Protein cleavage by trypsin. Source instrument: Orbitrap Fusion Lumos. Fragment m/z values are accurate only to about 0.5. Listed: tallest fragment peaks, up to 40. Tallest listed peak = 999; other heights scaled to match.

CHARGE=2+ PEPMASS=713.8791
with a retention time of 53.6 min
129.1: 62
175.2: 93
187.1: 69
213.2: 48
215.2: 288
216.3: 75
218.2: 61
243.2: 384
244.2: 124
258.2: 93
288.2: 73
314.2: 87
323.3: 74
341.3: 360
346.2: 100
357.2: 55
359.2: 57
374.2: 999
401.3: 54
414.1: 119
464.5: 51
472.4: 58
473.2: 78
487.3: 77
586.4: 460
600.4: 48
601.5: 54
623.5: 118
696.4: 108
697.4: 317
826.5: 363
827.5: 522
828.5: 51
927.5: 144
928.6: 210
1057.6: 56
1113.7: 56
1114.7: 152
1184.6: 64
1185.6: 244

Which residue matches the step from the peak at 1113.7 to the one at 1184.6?
Gap of 70.9 observed, consistent with residue mass 71.0 for alanine (A).

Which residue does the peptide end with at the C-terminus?
Arginine, R.

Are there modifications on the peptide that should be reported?
No modification to report.

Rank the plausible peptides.
IEAGETPEQALIR 0.99

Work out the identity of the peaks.
ion	m/z
y1 +R	175.2
y2 +I	288.2
y3 +L	401.3
y4 +A	472.4
y5 +Q	600.4
y7 +PE	826.5
y7^2	414.1
y8 +T	927.5
y8^2	464.5
y10 +GE	1113.7
y11 +A	1184.6
b2 +IE	243.2
b3 +A	314.2
b6 +GET	601.5
b8 +PE	827.5
a2	215.2
b8 iso1	828.5

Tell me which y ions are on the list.
y1, y2, y3, y4, y5, y7, y8, y10 and y11.

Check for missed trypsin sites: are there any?
No missed sites.